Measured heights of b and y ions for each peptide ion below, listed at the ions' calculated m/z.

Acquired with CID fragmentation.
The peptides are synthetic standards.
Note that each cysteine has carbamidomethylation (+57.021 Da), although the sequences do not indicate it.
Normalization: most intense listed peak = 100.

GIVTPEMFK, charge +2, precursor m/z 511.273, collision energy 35
171.113 | 17 = b2
270.181 | 26 = b3
294.181 | 3 = y2
326.162 | 6 = y5^2+
371.229 | 26 = b4
376.686 | 2 = y6^2+
425.222 | 2 = y3
426.220 | 52 = y7^2+
597.324 | 1 = b6
651.317 | 59 = y5
728.365 | 3 = b7
752.365 | 100 = y6
851.433 | 97 = y7
875.433 | 4 = b8

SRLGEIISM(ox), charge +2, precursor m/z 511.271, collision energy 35
166.053 | 11 = y1
244.140 | 4 = b2
253.085 | 57 = y2
357.224 | 2 = b3
366.169 | 21 = y3
414.246 | 2 = b4
428.748 | 1 = b8^2+
479.253 | 10 = y4
543.289 | 11 = b5
656.373 | 30 = b6
665.317 | 1 = y6
769.457 | 100 = b7
778.401 | 7 = y7
856.489 | 21 = b8

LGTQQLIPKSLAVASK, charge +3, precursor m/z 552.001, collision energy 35
171.113 | 1 = b2
234.145 | 1 = y2
272.160 | 3 = b3
402.253 | 3 = y8^2+
404.250 | 3 = y4
450.779 | 67 = y9^2+
475.287 | 7 = y5
507.321 | 31 = y10^2+
528.278 | 3 = b5
533.816 | 4 = b10^2+
563.863 | 10 = y11^2+
588.372 | 3 = y6
627.893 | 40 = y12^2+
641.362 | 9 = b6
675.404 | 15 = y7
691.922 | 37 = y13^2+
742.446 | 58 = y14^2+
754.446 | 15 = b7
770.956 | 100 = y15^2+
803.499 | 1 = y8
900.551 | 16 = y9